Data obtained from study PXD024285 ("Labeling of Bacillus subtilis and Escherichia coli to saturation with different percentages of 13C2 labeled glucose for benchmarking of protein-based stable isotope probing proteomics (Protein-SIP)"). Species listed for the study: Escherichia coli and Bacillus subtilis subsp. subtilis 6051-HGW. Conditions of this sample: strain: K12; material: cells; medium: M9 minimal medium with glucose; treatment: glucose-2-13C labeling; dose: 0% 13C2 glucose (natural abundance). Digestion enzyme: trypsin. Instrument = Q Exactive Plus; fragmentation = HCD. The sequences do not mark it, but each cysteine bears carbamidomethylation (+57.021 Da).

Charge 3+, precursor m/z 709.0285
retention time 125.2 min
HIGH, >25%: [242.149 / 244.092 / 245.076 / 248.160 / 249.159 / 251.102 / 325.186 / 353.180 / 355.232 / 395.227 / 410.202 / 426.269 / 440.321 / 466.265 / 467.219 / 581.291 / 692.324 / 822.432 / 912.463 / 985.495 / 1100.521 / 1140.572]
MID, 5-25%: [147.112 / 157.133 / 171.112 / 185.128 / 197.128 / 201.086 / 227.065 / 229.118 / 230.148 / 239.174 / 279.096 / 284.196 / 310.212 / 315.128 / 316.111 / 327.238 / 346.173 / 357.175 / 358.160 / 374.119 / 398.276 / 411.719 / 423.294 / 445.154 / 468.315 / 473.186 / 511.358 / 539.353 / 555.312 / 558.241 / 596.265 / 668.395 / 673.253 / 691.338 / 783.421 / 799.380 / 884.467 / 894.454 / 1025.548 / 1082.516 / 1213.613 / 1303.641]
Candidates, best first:
#1 LGLALAEDEIDYLQDAFTK, 0.99
Bonds covered: 16 of 18; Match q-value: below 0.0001; Protein: Phosphoribosylformylglycinamidine synthase (purL, Q8XA46)
Assigned peaks: 147.112 = y1; 248.160 = y2; 395.227 = y3; 466.265 = y4; 581.291 = y5; 822.432 = y7; 411.719 = y7++; 985.495 = y8; 1100.521 = y9; 1213.613 = y10; 171.112 = b2; 284.196 = b3; 355.232 = b4; 468.315 = b5; 539.353 = b6; 668.395 = b7; 783.421 = b8; 912.463 = b9; 1025.548 = b10; 1140.572 = b11; 1303.641 = b12; 230.148 = y2-H2O; 691.338 = y6-H2O; 692.324 = y6-NH3; 346.173 = y6-H2O++; 1082.516 = y9-H2O; 894.454 = b9-H2O; 327.238 = a4; 440.321 = a5; 511.358 = a6; 884.467 = a9; 157.133 = LA-CO internal; 185.128 = LA internal; 201.086 = AE internal; 227.065 = ED-H2O internal; 229.118 = ID internal; 242.149 = LQ internal; 244.092 = QD internal; 245.076 = ED internal; 251.102 = DY-CO internal; 279.096 = DY internal; 315.128 = QDA internal; 316.111 = AED internal; 357.175 = LQD internal; 358.160 = DEI internal; 374.119 = EDE internal; 445.154 = AEDE internal; 473.186 = DEID internal